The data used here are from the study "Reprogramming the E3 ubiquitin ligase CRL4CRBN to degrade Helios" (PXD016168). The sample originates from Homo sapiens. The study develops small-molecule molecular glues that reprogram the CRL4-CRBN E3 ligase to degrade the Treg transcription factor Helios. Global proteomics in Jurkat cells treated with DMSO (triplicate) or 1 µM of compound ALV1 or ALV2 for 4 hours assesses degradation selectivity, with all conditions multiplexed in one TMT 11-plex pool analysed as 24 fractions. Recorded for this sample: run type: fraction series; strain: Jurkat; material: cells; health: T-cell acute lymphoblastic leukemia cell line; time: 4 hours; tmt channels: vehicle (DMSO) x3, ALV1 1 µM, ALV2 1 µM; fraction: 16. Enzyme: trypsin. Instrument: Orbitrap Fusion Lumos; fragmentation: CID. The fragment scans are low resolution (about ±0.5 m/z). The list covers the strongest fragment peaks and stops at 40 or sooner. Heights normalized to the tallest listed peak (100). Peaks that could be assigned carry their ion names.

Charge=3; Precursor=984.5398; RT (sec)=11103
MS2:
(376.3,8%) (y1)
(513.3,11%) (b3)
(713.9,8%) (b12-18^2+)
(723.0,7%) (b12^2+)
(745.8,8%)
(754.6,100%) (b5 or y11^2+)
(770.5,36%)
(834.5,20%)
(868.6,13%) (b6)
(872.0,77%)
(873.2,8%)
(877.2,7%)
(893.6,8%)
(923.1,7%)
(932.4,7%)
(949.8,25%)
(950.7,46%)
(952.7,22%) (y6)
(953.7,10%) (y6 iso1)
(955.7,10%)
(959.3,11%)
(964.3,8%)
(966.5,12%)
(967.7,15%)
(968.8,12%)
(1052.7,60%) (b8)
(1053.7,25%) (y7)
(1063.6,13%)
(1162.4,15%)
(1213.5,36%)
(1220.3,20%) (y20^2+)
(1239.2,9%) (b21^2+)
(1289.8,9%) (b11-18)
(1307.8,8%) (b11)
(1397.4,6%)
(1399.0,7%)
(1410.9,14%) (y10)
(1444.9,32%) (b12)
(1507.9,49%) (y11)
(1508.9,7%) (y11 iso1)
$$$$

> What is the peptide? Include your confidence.
(tmt)-PADLQNLAPGTHPPFITFNSEVK(tmt) (99%)